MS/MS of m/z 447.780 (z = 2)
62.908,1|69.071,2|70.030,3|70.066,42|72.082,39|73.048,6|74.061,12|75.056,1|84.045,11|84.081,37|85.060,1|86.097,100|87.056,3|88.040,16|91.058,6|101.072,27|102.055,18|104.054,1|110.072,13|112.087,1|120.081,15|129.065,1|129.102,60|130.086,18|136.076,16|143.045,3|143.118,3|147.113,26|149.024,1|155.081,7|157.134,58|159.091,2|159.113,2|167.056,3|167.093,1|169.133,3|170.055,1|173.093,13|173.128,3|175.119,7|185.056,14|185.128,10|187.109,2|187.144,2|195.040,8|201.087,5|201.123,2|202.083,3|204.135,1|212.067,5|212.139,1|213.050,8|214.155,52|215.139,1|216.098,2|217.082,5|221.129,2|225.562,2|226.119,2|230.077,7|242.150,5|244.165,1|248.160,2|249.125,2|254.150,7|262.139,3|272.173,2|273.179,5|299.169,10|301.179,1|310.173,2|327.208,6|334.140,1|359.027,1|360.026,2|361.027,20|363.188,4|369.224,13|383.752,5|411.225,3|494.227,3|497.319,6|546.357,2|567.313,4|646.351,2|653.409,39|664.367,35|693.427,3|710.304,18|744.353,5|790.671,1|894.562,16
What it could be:
1) (cam)-AIGVKPPR - toss-up
Measured neutral mass: 893.545 Da
Annotation:
70.066 P immonium
72.082 V immonium
84.081 K-NH3 immonium
86.097 L/I immonium
101.072 a1
112.087 R-NH3 immonium
129.065 b1
175.119 y1
214.155 a2
242.150 b2
272.173 y2
299.169 b3
327.208 y6++
369.224 y3
383.752 y7++
497.319 y4
653.409 y6

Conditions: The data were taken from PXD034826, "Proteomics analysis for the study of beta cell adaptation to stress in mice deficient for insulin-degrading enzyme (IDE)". Sample from Mus musculus. The digesting enzyme was trypsin. Measurements were performed with timsTOF as the instrument. Note that fragments of known charge are reported as if singly charged.